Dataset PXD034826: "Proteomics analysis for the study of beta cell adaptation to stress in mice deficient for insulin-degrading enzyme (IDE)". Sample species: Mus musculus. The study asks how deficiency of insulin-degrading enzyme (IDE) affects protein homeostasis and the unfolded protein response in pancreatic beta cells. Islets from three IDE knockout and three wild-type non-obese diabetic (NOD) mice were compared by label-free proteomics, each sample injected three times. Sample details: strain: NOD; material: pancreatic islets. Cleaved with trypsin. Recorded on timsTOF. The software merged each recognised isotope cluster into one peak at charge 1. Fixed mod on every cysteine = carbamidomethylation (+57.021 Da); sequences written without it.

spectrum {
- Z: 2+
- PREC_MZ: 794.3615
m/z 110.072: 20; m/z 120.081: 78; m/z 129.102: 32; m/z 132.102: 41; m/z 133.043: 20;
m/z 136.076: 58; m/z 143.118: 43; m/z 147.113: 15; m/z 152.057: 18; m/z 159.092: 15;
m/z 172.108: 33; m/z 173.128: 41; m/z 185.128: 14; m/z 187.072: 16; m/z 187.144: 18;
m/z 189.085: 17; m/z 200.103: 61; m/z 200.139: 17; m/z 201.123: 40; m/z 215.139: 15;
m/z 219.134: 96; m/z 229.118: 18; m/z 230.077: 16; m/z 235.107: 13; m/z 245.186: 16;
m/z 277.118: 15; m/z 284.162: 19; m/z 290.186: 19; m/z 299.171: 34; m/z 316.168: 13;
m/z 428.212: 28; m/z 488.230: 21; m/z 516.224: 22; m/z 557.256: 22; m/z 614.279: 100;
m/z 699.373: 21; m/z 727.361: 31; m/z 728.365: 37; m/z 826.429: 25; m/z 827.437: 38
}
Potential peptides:
* TSIDAYDNFDNISL: medium
Measured neutral mass: 1586.708 Da
What each peak is:
132.102  y1
219.134  y2
189.085  b2
488.230  b5
201.123  y2-18
284.162  b3-18
120.081  imm. F
136.076  imm. Y